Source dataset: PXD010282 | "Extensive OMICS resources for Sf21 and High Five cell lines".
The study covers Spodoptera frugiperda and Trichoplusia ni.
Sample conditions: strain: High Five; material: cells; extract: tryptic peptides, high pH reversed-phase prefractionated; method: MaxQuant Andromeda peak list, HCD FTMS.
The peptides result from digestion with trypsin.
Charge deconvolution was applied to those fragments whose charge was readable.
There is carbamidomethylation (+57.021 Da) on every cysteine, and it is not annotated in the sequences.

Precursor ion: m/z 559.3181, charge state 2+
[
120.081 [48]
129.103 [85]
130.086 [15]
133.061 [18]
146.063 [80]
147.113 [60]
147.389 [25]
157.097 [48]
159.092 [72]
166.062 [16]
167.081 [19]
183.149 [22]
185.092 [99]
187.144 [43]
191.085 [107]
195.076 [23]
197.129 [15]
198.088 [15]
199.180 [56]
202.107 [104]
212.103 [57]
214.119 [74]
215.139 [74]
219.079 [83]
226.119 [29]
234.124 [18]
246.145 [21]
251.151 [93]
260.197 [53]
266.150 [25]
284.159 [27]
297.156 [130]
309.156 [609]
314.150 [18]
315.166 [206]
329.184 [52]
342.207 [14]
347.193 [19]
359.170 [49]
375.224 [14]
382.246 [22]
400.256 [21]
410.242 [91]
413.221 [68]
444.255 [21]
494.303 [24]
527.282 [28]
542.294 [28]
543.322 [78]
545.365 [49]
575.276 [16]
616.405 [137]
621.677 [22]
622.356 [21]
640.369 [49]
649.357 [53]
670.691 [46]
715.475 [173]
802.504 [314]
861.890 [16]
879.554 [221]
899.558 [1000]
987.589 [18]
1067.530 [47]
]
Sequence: MSPSVATALIK
ID confidence: 99%
PTMs: none
Formula: C49H88N12O15S
Monoisotopic mass: 1116.6213 Da
Intensity explained: 41%
Organism: Trichoplusia ni
Observed mass: 1116.622 Da
Peptide ends: one end was not made by the enzyme
Order taken from the database: M1-S2, T7-L9
Labelled peaks:
y1: 147.113
y2: 260.197
y5: 545.365
y6: 616.405
y7: 715.475
y8: 802.504
y9: 899.558
b2: 219.079
y1-H2O: 129.103
y1-NH3: 130.086
a2: 191.085
internal PSV-H2O: 266.150
internal PSV: 284.159
internal PSVATA: 527.282